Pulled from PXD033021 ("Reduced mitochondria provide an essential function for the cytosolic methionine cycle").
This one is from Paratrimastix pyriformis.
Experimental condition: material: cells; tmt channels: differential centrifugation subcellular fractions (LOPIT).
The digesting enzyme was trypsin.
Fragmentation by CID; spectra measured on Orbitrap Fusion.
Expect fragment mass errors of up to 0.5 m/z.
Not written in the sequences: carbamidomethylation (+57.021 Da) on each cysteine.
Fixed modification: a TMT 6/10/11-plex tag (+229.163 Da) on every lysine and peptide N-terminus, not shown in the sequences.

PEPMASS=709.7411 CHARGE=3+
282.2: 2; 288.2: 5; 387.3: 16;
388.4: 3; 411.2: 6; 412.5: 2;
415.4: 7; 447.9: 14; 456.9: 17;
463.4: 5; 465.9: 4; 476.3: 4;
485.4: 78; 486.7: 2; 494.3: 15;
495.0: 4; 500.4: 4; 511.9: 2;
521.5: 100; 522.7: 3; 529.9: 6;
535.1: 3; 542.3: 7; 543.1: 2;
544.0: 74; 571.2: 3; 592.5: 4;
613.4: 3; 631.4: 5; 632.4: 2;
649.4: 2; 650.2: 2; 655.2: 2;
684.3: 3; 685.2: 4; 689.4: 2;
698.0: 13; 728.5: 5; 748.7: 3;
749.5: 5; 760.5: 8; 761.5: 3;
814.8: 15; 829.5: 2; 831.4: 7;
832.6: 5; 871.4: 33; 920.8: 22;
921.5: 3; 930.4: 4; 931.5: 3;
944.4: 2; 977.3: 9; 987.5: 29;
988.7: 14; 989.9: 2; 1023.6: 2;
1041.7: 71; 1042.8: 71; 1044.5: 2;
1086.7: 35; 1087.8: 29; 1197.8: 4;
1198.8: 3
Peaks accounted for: 288.2 is y2; 387.3 is y3; 388.4 is y3+i; 494.3 is b8(2+); 500.4 is y4; 521.5 is y9(2+); 544.0 is b9(2+); 592.5 is b10(2+); 631.4 is y5; 632.4 is y5+i; 728.5 is b5; 760.5 is y6; 761.5 is y6+i; 814.8 is b14(2+); 829.5 is b6; 871.4 is b15(2+); 920.8 is b16(2+); 977.3 is b17(2+); 987.5 is b8; 988.7 is b8+i; 1041.7 is y9; 1086.7 is b9; 1087.8 is b9+i; 1197.8 is y11; 1198.8 is y11+i
Hits:
#1 QAIADTTGVPLAEMLVLR: 0.99
Modified residues: only the fixed ones
Formula: C91[13C]4H164N23[15N]O28S
Calculated mass: 2126.1972 Da
Matched intensity: 62%
Bonds covered: 12 of 17
Protein match: Ubiquitin carboxyl-terminal hydrolase 47 C-terminal domain-containing protein (PAPYR_2407, A0ABQ8UQB4)
Neutral mass: 2126.201 Da